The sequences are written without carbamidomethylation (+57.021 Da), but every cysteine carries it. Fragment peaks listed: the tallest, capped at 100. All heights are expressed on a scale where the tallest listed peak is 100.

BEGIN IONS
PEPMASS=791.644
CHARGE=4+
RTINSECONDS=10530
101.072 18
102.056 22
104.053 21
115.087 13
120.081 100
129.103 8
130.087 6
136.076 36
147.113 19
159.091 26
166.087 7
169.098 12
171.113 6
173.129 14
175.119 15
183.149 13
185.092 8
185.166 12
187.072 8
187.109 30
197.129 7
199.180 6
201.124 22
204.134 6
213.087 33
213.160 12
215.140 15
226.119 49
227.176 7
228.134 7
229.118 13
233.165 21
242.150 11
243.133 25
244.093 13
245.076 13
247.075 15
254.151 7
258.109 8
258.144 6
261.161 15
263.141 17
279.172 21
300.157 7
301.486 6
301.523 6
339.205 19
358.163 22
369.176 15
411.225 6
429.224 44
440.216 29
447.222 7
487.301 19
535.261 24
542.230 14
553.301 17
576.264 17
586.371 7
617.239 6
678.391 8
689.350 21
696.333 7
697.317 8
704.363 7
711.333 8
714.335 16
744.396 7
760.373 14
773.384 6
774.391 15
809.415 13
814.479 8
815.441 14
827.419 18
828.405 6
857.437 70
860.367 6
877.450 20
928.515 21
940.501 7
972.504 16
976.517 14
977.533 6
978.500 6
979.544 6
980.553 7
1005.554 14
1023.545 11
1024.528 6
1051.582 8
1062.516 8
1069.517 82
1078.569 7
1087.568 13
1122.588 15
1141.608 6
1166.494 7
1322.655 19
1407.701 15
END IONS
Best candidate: EDLVQELLTVMNNQEPQLPDPAIEDQGK
Match confidence: almost certain, 99%
PTMs: none; Bonds covered: 13 of 27; Protein match: Transport and golgi organization 2 homolog (TANGO2, A0A8V1A0Y9); Organism: Gallus gallus; Measured neutral mass: 3162.547 Da
Peak annotations:
1069.517 y(10)
857.437 y(8)
429.224 y(8)++
187.109 y(2)-NH3
535.261 y(10)++
358.163 b(3)
102.056 a(1)
689.350 y(6)
104.053 Imm-M
339.205 internal-PQL
147.113 y(1)
827.419 b(7)
101.072 Imm-Q
576.264 y(5)
714.335 b(6)
1407.701 y(13)
809.415 b(7)-H2O
245.076 b(2)
1023.545 b(9)-H2O
129.103 y(1)-H2O
447.222 y(4)
704.363 y(13)++
940.501 b(8)
204.134 y(2)
411.225 internal-PAIE
1024.528 b(9)-NH3
130.087 y(1)-NH3

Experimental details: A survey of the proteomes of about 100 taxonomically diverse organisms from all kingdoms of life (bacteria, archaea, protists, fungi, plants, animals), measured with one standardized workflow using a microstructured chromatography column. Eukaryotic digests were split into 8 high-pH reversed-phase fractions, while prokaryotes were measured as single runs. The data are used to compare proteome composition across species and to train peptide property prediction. Recorded for this sample: organism: Gallus gallus; fraction: high-pH fraction 7. The digestion used trypsin. MS/MS on Q Exactive, fragmentation by HCD.